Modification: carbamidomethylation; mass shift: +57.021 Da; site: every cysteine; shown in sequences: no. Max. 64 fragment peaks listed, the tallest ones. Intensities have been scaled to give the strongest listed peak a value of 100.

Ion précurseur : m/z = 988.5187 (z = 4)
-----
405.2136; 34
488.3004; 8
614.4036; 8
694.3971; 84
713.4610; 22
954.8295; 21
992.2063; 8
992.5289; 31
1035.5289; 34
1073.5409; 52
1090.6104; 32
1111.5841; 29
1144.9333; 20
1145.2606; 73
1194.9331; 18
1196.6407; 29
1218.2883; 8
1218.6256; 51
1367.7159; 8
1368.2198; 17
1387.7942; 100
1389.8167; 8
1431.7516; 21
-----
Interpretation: LAIGYTLDELQN[+0.9840]DITGGRTPASFEPSIDYVVTKLPR
Estimated confidence: 20%
Lower-ranked matches: LAIGYTLDELQNDITGGRTPASFEPSIDYVVTKLPR as its M+1 isotope (15%)
Measured neutral mass: 3950.046 Da
Matched peaks, taking the likeliest candidate:
mz,ion
405.2136,int(AIGY)
488.3004,y8(2+)
614.4036,y5
694.3971,y12(2+)
713.4610,y6
954.8295,y26(3+)
992.5289,y27(3+)
1035.5289,y28(3+)
1090.6104,y9
1111.5841,y30(3+)
1145.2606,y31(3+)
1218.6256,y33(3+)
1367.7159,y25(2+)
1368.2198,y25(2+) iso1
1387.7942,y12
1431.7516,y26(2+)

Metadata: Organism: Pseudomonas putida KT2440. Sample details: strain: PaW85 (KT2440 isogenic); material: whole cells; genotype: truA deletion; medium: M9 glucose + casamino acids; time: mid-log phase. enzyme=trypsin. Run on LTQ Orbitrap XL.